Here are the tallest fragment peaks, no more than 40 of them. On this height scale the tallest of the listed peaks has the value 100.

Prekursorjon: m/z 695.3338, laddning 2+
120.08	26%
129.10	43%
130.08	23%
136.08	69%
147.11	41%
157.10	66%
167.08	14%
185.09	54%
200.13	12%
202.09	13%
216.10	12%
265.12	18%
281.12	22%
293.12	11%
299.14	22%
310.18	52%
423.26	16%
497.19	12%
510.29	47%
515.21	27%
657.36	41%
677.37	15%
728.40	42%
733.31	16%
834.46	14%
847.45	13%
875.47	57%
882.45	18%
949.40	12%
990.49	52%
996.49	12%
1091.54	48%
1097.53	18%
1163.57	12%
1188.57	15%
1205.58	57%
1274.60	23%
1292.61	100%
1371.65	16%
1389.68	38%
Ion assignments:
120.08 immonium F
130.08 y1-17
136.08 immonium Y
147.11 y1
157.10 a2
167.08 b2-18
185.09 b2
216.10 int(NT)
281.12 b3-18
310.18 y2
423.26 y3
497.19 b5-18
510.29 y4
515.21 b5
657.36 y5
728.40 y6
733.31 b7
875.47 y7
949.40 b9-18
990.49 y8
1091.54 y9
1205.58 y10
1274.60 y11-18
1292.61 y11
1389.68 precursor
ID: PSNTDFAFSLYK
Chance of being right: 99%
Mods: none
Chemical formula: C65H92N14O20
Mass error: -5.9 ppm
Matched intensity: 79%
Bonds covered: 11 of 11
Precursor neutral mass: 1388.653 Da
Cleavage: one end was not made by the enzyme
Residues the ladder does not order: none

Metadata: Proteolysis: trypsin.